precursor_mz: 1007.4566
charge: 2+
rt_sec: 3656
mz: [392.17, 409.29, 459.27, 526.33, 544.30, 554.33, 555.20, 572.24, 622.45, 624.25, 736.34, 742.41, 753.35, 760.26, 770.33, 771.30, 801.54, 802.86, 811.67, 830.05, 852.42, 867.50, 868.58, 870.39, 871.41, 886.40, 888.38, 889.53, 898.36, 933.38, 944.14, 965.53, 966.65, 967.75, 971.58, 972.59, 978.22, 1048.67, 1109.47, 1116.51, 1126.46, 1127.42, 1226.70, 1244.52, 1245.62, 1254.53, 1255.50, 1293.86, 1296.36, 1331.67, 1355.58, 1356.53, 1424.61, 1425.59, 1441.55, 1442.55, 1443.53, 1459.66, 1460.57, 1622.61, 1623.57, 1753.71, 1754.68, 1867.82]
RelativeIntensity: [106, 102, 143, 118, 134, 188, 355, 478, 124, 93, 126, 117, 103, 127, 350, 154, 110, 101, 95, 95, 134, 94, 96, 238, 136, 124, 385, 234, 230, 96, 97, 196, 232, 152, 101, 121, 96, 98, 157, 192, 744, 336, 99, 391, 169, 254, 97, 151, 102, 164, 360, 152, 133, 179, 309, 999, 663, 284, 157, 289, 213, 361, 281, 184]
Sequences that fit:
#1 ELTDISTQLN(deam)QSQYMNQ [probable]
Chemical formula: C83H132N22O34S | Calculated monoisotopic mass: 2012.8997 Da | Mass error: -0.5 ppm | Backbone bonds with an ion: 12 of 16 | Taxon: Trypanosoma cruzi | Measured neutral mass: 2012.899 Da | Order taken from the database: E1-D4, L9-N10
Ion assignments: {"392.17": "y(3)", "459.27": "b(4)", "544.30": "a(5)", "554.33": "b(5)-H2O", "555.20": "y(4)", "572.24": "b(5)", "742.41": "b(7)-H2O", "753.35": "y(6)-NH3", "760.26": "b(7)", "770.33": "y(6)", "771.30": "y(6) iso1", "870.39": "b(8)-H2O", "888.38": "b(8)", "889.53": "b(8) iso1", "898.36": "y(7)", "1109.47": "y(9)-NH3", "1116.51": "b(10)", "1126.46": "y(9)", "1127.42": "y(9) iso1", "1244.52": "b(11)", "1245.62": "b(11) iso1", "1254.53": "y(10)", "1255.50": "y(10) iso1", "1331.67": "b(12)", "1355.58": "y(11)", "1356.53": "y(11) iso1", "1424.61": "y(12)-H2O", "1425.59": "y(12)-NH3", "1442.55": "y(12)", "1443.53": "y(12) iso1", "1459.66": "b(13)", "1460.57": "b(13) iso1", "1622.61": "b(14)", "1623.57": "b(14) iso1", "1753.71": "b(15)", "1867.82": "b(16)"}

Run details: Sample from Trypanosoma cruzi Dm28c. The sample: strain: Dm28c; treatment: pull-down bait TcSub2. The peptides result from digestion with trypsin. Data were collected on LTQ Orbitrap XL ETD. Fragment masses are of low resolution, good to about 0.5 m/z.